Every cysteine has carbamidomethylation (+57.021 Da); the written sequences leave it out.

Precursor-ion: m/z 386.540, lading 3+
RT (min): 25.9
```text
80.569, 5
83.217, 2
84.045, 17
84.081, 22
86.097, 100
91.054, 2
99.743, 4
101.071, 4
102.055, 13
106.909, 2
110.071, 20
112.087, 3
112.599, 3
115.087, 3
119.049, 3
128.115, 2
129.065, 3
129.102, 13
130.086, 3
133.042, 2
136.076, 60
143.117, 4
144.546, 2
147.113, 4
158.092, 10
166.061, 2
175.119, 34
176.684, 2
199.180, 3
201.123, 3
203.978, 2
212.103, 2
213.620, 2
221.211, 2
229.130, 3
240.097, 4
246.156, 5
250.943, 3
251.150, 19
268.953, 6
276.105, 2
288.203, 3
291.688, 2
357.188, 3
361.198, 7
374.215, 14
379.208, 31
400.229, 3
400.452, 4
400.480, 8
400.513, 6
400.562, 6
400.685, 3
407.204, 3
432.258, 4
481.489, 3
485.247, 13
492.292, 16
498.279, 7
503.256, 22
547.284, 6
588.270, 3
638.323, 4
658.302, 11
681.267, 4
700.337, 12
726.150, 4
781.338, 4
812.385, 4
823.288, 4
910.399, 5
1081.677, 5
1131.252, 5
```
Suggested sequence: IHQLYEQAR
Conf.: secure, 99%
Modified residues: none | Molecular formula: C51H80N16O15 | Bond coverage: 7 of 8 | From protein: PH domain-containing protein (G4VRK9) | Taxon: Schistosoma mansoni | Neutral mass: 1156.598 Da
Matched peaks: 86.097 immonium L/I, 136.076 immonium Y, 175.119 y1, 379.208 b3, 503.256 y4, 110.071 immonium H, 251.150 b2, 84.045 immonium E-H2O, 492.292 b4, 374.215 y3, 485.247 y4-H2O, 102.055 immonium E, 158.092 y1-NH3, 361.198 b3-H2O, 246.156 y2, 101.071 immonium Q, 638.323 b5-NH3, 112.087 immonium R-NH3, 357.188 y3-NH3, 229.130 y2-NH3

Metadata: The sample analysed here came from Schistosoma mansoni. Sample details: material: esophageal fragment of adult worm; time: adult, 45 days after mouse infection. The peptides come from proteins digested with trypsin. Measurements were performed with Q Exactive HF as the instrument.